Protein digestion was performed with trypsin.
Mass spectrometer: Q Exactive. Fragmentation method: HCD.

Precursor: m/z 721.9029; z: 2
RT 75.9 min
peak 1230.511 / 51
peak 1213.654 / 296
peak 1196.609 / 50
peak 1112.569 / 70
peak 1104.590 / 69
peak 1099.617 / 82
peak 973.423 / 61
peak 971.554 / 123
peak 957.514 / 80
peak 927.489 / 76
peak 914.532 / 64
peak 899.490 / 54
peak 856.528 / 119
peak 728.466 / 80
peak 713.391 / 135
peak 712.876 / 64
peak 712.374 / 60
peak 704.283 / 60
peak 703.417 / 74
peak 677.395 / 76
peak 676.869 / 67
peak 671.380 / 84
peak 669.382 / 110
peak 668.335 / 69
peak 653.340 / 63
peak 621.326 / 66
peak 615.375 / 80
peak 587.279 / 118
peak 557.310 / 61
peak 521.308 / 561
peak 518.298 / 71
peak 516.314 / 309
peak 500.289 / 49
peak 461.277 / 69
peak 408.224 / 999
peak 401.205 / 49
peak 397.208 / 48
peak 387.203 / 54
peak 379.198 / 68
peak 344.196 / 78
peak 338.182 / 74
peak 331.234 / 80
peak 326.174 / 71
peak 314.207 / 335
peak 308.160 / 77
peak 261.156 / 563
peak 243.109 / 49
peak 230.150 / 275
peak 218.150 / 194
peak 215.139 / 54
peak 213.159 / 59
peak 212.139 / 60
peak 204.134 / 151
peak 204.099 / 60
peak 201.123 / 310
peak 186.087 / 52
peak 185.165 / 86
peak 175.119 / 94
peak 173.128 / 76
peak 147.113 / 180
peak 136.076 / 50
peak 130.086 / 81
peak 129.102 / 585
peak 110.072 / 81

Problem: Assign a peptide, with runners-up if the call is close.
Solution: TKNQDQLVGQIAK [high, 99%]

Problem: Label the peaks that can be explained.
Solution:
129.102 y1-H2O+
130.086 y1-NH3+
147.113 y1+
201.123 y2-NH3+
212.139 b2-H2O+
218.150 y2+
230.150 b2+
314.207 y3-NH3+
331.234 y3+
344.196 b3+
516.314 y5+
587.279 b5+
671.380 y12++
713.391 precursor-NH3++
728.466 y7+
856.528 y8+
899.490 a8+
927.489 b8+
971.554 y9+
1099.617 y10+
1112.569 b10+
1213.654 y11+

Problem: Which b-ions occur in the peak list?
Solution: b2, b3, b5, b8 and b10.

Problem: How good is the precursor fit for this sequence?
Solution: Calc. m/z 721.9017, error +1.6 ppm.

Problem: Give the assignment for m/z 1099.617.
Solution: What appears at m/z 1099.617 is y10+, namely the last 10 residues (QDQLVGQIAK), charge 1+.